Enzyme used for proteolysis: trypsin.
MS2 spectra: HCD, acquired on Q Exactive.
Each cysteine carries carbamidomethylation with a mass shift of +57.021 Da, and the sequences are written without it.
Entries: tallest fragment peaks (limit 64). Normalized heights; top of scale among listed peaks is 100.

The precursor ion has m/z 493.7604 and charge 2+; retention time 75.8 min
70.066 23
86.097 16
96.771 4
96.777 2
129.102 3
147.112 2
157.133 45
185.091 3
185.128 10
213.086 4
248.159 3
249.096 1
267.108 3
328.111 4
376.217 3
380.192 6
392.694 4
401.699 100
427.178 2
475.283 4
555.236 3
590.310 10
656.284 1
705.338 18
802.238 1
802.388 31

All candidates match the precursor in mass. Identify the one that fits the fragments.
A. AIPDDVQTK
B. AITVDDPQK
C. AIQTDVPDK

A, AIPDDVQTK. Matched b and y ion counts: 9 for A, 4 for B and 4 for C.

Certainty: confident
Annotated peaks: y1 (147.112), y2 (248.159), y3 (376.217), y4 (475.283), y5 (590.310), y6 (705.338), y7 (802.388), y7++ (401.699), b2 (185.128), y1-H2O (129.102), y7-H2O++ (392.694), a2 (157.133), PD-CO internal (185.091), PD internal (213.086), PDD internal (328.111), PDDV internal (427.178), PDDVQ internal (555.236), PDDVQT internal (656.284), P immonium (70.066), L/I immonium (86.097)